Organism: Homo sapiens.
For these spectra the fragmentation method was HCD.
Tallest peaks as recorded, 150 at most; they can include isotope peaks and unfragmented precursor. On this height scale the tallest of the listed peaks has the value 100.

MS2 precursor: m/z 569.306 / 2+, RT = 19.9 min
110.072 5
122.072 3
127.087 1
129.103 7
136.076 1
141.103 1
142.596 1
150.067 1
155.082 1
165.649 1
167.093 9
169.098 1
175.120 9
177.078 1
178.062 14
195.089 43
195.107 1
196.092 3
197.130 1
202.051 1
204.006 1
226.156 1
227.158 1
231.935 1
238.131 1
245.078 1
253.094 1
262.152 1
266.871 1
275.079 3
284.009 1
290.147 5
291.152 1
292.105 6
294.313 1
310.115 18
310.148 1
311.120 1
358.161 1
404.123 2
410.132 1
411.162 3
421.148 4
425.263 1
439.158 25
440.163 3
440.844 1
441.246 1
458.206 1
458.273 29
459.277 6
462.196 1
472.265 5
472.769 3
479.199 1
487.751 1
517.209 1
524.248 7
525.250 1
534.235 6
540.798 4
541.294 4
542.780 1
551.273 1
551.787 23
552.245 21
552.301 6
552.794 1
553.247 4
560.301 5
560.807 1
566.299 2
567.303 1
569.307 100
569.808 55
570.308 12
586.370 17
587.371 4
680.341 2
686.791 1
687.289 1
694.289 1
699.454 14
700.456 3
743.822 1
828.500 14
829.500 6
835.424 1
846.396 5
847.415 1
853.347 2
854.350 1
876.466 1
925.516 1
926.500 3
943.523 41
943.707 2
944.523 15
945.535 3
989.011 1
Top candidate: GHDELKPVSR (0.99)
Modified residues: none; Formula: C48H80N16O16; Theoretical neutral mass: 1136.5938 Da; Share of listed intensity explained: 82%; Protein: Endoplasmic reticulum mannosyl-oligosaccharide 1,2-alpha-mannosidase (MAN1B1, Q9UKM7); Protein positions: 270-279; Observed mass: 1136.597 Da
Fragment matches: 175.12 is y1+, 262.15 is y2+, 458.27 is y4+, 586.37 is y5+, 699.45 is y6+, 828.50 is y7+, 943.52 is y8+, 472.27 is y8++, 540.80 is y9++, 195.09 is b2+, 310.12 is b3+, 439.16 is b4+, 552.25 is b5+, 680.34 is b6+, 876.47 is b8+, 441.25 is y4-NH3+, 925.52 is y8-H2O+, 926.50 is y8-NH3+, 177.08 is b2-H2O+, 292.11 is b3-H2O+, 421.15 is b4-H2O+, 534.24 is b5-H2O+, 167.09 is a2+, 411.16 is a4+, 524.25 is a5+, 560.30 is prec-H2O++, 569.31 is prec++, 197.13 is internal-PV, 226.16 is internal-KP, 245.08 is internal-DE, 253.09 is internal-HD, 358.16 is internal-DEL, 110.07 is imm. H, 196.09 is b2+ 13C, 311.12 is b3+ 13C, 440.16 is b4+ 13C, 459.28 is y4+ 13C, 472.77 is y8++ 13C, 525.25 is a5+ 13C, 553.25 is b5+ 13C, 560.81 is prec-H2O++ 13C, 569.81 is prec++ 13C, 570.31 is prec++ 13C2, 587.37 is y5+ 13C, 700.46 is y6+ 13C, 829.50 is y7+ 13C, 944.52 is y8+ 13C